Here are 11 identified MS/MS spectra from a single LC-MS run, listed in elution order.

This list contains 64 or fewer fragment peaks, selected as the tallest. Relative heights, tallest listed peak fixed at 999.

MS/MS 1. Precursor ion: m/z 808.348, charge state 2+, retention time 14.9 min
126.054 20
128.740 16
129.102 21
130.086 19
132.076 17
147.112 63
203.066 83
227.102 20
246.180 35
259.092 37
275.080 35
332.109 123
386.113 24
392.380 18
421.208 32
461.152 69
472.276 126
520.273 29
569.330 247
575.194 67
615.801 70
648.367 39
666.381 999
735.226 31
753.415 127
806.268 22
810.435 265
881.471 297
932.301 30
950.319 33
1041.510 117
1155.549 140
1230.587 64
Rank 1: SDEENC(cam)AGSPPPEVK - 99%
Annotated peaks: 129.10 = y1-H2O | 130.09 = y1-NH3 | 147.11 = y1 | 203.07 = b2 | 227.10 = PE internal | 246.18 = y2 | 259.09 = EE internal | 275.08 = NC(cam) internal | 332.11 = b3 | 421.21 = PPPE internal | 461.15 = b4 | 472.28 = y4 | 520.27 = PPPEV internal | 569.33 = y5 | 575.19 = b5 | 648.37 = y6-H2O | 666.38 = y6 | 735.23 = b6 | 753.42 = y7 | 806.27 = b7 | 810.44 = y8 | 881.47 = y9 | 932.30 = b9-H2O | 950.32 = b9 | 1041.51 = y10 | 1155.55 = y11

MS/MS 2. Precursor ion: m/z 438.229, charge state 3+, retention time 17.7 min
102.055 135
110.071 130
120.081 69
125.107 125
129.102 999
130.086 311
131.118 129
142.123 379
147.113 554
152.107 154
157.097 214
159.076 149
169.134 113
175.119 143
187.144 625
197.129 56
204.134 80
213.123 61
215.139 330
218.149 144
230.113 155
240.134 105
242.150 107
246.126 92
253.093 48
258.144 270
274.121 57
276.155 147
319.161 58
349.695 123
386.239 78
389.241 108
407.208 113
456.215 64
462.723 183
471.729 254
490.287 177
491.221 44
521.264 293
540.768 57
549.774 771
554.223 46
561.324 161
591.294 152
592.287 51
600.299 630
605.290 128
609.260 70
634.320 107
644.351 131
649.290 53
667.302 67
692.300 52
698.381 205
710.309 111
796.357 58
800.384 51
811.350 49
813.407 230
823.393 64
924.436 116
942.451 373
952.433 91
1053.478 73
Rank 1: LTGVEDHATLEK - 99%
Annotated peaks: 102.06 = imm(E) | 110.07 = imm(H) | 129.10 = y1-H2O | 130.09 = y1-NH3 | 147.11 = y1 | 157.10 = GV internal | 159.08 = TG internal | 187.14 = a2 | 197.13 = b2-H2O | 215.14 = b2 | 253.09 = DH internal | 258.14 = y2-H2O | 276.16 = y2 | 349.70 = y6++ | 389.24 = y3 | 407.21 = y7++ | 462.72 = b9++ | 471.73 = y8++ | 490.29 = y4 | 521.26 = y9++ | 540.77 = y10-H2O++ | 549.77 = y10++ | 561.32 = y5 | 591.29 = y11-H2O++ | 600.30 = y11++ | 698.38 = y6 | 813.41 = y7 | 823.39 = b8 | 924.44 = b9 | 942.45 = y8

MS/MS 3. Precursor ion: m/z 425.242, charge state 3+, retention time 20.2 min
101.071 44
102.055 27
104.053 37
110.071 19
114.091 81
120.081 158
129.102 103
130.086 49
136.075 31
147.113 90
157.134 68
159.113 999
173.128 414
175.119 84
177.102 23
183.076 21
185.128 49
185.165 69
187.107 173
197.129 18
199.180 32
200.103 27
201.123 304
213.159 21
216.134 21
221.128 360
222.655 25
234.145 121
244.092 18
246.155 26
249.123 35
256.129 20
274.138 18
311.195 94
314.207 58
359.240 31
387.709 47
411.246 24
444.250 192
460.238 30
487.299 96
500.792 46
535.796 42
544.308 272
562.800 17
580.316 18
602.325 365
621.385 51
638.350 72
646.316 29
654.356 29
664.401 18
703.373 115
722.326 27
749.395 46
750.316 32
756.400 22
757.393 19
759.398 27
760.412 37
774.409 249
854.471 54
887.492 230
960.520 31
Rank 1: SVSLLASRPESK - 99%
Annotated peaks: 102.06 = imm(E) | 129.10 = y1-H2O | 130.09 = y1-NH3 | 147.11 = y1 | 157.13 = LA-CO internal | 159.11 = a2 | 173.13 = SL-CO internal | 185.13 = LA internal | 187.11 = b2 | 201.12 = SL internal | 216.13 = y2-H2O | 234.15 = y2 | 256.13 = b3-H2O | 274.14 = b3 | 314.21 = SLL internal | 387.71 = y7++ | 444.25 = y8++ | 460.24 = y4 | 500.79 = y9++ | 535.80 = y10-NH3++ | 544.31 = y10++ | 703.37 = y6 | 756.40 = y7-H2O | 774.41 = y7 | 887.49 = y8

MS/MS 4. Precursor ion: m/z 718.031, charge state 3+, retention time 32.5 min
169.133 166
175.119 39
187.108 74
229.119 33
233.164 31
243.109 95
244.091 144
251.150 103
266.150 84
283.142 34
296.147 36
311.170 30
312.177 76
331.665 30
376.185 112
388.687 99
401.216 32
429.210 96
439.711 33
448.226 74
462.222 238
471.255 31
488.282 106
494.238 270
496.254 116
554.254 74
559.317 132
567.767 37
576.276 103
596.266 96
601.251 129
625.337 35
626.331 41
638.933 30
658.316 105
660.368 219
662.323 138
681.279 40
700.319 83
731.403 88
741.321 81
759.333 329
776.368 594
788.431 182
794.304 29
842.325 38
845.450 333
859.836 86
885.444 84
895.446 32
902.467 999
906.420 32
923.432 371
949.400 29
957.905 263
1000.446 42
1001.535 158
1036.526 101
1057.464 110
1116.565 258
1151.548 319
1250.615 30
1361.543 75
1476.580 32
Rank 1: LHGGEPANFLDVGGGATANQVK - 99%
Annotated peaks: 229.12 = LD internal | 243.11 = NQ internal | 244.09 = GGE internal | 251.15 = b2 | 283.14 = PAN internal | 296.15 = b6++ | 331.67 = b7++ | 376.19 = FLD internal | 388.69 = b8++ | 462.22 = b9++ | 471.26 = y4-NH3 | 488.28 = y4 | 494.24 = b5 | 559.32 = y5 | 567.77 = b11-NH3++ | 576.28 = b11++ | 658.32 = PANFLD internal | 660.37 = y6 | 662.32 = b7 | 731.40 = y7 | 776.37 = b8 | 788.43 = y8 | 845.45 = y9 | 885.44 = y10-NH3 | 895.45 = a9 | 902.47 = y10 | 923.43 = b9 | 1001.54 = y11 | 1036.53 = b10 | 1116.57 = y12 | 1151.55 = b11 | 1250.62 = b12

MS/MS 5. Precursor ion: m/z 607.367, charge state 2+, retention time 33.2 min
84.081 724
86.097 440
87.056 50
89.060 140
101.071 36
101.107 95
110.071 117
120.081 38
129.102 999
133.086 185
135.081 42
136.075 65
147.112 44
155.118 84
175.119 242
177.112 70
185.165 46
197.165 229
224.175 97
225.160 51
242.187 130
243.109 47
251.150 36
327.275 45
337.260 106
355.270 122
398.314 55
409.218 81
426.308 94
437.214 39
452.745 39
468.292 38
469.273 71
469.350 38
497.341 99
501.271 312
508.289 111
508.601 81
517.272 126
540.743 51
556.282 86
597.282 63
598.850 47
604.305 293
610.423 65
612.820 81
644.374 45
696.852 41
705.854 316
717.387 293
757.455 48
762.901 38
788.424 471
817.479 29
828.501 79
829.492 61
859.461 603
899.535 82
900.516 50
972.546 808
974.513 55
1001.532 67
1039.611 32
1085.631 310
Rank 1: KLLAALSGLGDR - 99%
Annotated peaks: 84.08 = imm(K-NH3) | 86.10 = imm(L/I) | 101.11 = a1 | 175.12 = y1 | 224.18 = b2-H2O | 225.16 = b2-NH3 | 242.19 = b2 | 327.28 = a3 | 337.26 = b3-H2O | 355.27 = b3 | 398.31 = a4 | 426.31 = b4 | 469.35 = a5 | 497.34 = b5 | 517.27 = y5 | 598.85 = precursor-NH3++ | 604.31 = y6 | 610.42 = b6 | 717.39 = y7 | 788.42 = y8 | 859.46 = y9 | 972.55 = y10 | 1039.61 = b11 | 1085.63 = y11
Another precursor seems to contribute: GANAAAINLLER (2+, m/z 606.84): 243.11 = b3 | 644.37 = y5 | 757.46 = y6 | 899.54 = y8

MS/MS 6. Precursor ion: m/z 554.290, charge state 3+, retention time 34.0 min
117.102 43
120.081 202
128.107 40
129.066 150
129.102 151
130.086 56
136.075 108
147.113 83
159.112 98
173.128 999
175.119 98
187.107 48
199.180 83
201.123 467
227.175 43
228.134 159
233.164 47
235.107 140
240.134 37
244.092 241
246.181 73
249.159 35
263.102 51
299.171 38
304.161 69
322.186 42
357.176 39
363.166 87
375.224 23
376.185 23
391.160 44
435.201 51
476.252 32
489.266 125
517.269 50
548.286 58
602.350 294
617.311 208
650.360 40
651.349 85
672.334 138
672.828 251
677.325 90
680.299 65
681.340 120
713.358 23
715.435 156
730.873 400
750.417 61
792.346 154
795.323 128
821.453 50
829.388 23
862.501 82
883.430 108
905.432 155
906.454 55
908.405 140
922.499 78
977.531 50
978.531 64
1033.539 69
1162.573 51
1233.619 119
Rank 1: TVVQAEKLDELMER - 99%
Annotated peaks: 173.13 = a2 | 175.12 = y1 | 201.12 = b2 | 228.13 = VQ internal | 299.17 = VQA internal | 304.16 = y2 | 435.20 = y3 | 517.27 = y8++ | 548.29 = y4 | 617.31 = y10++ | 672.33 = y11-H2O++ | 672.83 = y11-NH3++ | 677.33 = y5 | 681.34 = y11++ | 730.87 = y12++ | 792.35 = y6 | 905.43 = y7 | 1033.54 = y8 | 1162.57 = y9 | 1233.62 = y10
Another precursor seems to contribute: GADFIINEVK (2+, m/z 553.30): 129.07 = b2 | 147.11 = y1 | 244.09 = b3 | 246.18 = y2 | 375.22 = y3 | 391.16 = b4 | 489.27 = y4 | 602.35 = y5 | 715.44 = y6 | 862.50 = y7 | 977.53 = y8

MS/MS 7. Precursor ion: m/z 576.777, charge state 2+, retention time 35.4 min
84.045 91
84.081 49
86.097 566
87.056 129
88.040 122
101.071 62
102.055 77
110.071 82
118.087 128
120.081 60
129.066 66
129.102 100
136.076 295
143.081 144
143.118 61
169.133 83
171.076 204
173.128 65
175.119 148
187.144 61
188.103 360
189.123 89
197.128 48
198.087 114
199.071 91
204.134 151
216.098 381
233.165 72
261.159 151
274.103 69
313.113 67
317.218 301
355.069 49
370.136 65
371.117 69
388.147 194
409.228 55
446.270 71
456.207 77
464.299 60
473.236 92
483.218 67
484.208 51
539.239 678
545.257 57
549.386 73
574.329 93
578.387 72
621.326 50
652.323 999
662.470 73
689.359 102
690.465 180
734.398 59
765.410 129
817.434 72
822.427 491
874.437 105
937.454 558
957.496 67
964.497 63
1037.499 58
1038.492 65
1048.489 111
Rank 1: NTDGILGC(cam)FR - 99%
Annotated peaks: 86.10 = imm(L/I) | 87.06 = a1 | 88.04 = imm(D) | 120.08 = imm(F) | 175.12 = y1 | 188.10 = a2 | 198.09 = b2-H2O | 199.07 = b2-NH3 | 216.10 = b2 | 274.10 = TDG internal | 313.11 = b3-H2O | 370.14 = b4-H2O | 371.12 = b4-NH3 | 388.15 = b4 | 483.22 = b5-H2O | 484.21 = b5-NH3 | 539.24 = y4 | 652.32 = y5 | 765.41 = y6 | 822.43 = y7 | 937.45 = y8

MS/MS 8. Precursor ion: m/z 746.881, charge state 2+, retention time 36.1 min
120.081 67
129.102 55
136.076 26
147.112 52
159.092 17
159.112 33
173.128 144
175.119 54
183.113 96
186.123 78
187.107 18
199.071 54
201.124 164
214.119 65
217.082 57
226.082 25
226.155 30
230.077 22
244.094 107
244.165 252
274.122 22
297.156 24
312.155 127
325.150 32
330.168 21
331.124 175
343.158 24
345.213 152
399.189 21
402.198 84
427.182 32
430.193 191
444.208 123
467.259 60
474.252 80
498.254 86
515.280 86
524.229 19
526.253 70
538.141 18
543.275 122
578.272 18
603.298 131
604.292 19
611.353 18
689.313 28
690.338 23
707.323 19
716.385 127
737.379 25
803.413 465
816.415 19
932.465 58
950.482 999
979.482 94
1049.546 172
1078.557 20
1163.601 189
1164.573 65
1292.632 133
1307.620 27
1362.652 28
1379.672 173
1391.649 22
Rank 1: ISENVFSLEETPK - 99%
Annotated peaks: 120.08 = imm(F) | 129.10 = y1-H2O | 147.11 = y1 | 173.13 = a2 | 183.11 = b2-H2O | 186.12 = NV-CO internal | 199.07 = SE-H2O internal | 201.12 = b2 | 214.12 = NV internal | 217.08 = SE internal | 226.08 = EN-H2O internal | 226.16 = y2-H2O | 244.09 = EN internal | 244.17 = y2 | 312.16 = b3-H2O | 325.15 = ENV-H2O internal | 330.17 = b3 | 331.12 = SEN internal | 343.16 = ENV internal | 345.21 = y3 | 427.18 = b4-NH3 | 430.19 = SENV internal | 444.21 = b4 | 474.25 = y4 | 515.28 = a5 | 526.25 = b5-NH3 | 543.28 = b5 | 603.30 = y5 | 690.34 = b6 | 716.39 = y6 | 803.41 = y7 | 932.47 = y8-H2O | 950.48 = y8 | 1049.55 = y9 | 1163.60 = y10 | 1292.63 = y11 | 1362.65 = y12-NH3 | 1379.67 = y12

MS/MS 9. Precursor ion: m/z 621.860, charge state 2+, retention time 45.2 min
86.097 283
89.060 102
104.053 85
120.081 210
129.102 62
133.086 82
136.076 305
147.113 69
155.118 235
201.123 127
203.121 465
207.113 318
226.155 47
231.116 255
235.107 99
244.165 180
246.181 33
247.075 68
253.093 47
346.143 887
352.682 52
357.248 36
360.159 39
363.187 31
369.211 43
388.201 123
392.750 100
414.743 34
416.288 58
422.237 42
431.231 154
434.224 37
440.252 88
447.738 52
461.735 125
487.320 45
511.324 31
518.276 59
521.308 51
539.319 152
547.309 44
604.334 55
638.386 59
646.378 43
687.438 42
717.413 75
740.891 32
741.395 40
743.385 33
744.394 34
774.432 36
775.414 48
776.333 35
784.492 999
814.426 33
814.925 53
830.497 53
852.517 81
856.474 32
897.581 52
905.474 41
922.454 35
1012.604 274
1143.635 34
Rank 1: VMDIPSIAAVVK - 99%
Annotated peaks: 86.10 = imm(L/I) | 104.05 = imm(M) | 129.10 = y1-H2O | 147.11 = y1 | 201.12 = SI internal | 203.12 = a2 | 231.12 = b2 | 246.18 = y2 | 247.08 = MD internal | 346.14 = b3 | 360.16 = MDI internal | 369.21 = PSIA internal | 392.75 = y8++ | 416.29 = y4 | 440.25 = PSIAA internal | 487.32 = y5 | 539.32 = PSIAAV internal | 687.44 = y7 | 784.49 = y8 | 897.58 = y9 | 1012.60 = y10 | 1143.64 = y11

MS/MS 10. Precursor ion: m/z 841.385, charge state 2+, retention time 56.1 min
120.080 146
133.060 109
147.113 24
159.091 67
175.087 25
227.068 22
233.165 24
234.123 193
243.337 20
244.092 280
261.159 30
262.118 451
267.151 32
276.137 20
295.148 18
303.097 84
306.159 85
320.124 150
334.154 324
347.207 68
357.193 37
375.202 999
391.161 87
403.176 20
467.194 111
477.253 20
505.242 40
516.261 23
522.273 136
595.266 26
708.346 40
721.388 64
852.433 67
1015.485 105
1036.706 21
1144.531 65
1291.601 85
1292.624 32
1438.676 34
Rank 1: DQFFEYMFQEAVK - 99%
Annotated peaks: 120.08 = imm(F) | 147.11 = y1 | 227.07 = b2-NH3 | 244.09 = b2 | 391.16 = b3 | 721.39 = y6 | 852.43 = y7 | 1015.49 = y8 | 1144.53 = y9 | 1291.60 = y10 | 1438.68 = y11

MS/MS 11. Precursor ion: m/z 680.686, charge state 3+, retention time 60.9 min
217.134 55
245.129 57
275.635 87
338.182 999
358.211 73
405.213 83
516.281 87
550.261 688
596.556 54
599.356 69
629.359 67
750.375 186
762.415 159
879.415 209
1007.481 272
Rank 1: ASPFLLQYIQESIPDYR - 90%
Annotated peaks: 217.13 = PF-CO internal | 245.13 = PF internal | 275.64 = y4++ | 338.18 = y2 | 358.21 = PFL internal | 405.21 = LQY internal | 516.28 = b5 | 550.26 = y4 | 599.36 = PFLLQ internal | 629.36 = b6 | 750.38 = y6 | 762.42 = PFLLQY internal | 879.42 = y7 | 1007.48 = y8

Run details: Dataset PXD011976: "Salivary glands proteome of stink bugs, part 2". Derived from Nezara viridula. Salivary gland proteomes of two phytophagous stink bugs, the invasive brown marmorated stink bug and the native southern green stink bug, were characterised by LC-MS/MS to compare salivary protein functions relevant to plant-insect interactions. This part of the dataset holds the southern green stink bug sample. Recorded for this sample: material: salivary glands; sex and stage: mature female; extract: soluble protein extract, trypsin digest. Digest: trypsin. These spectra were measured on Q Exactive Plus.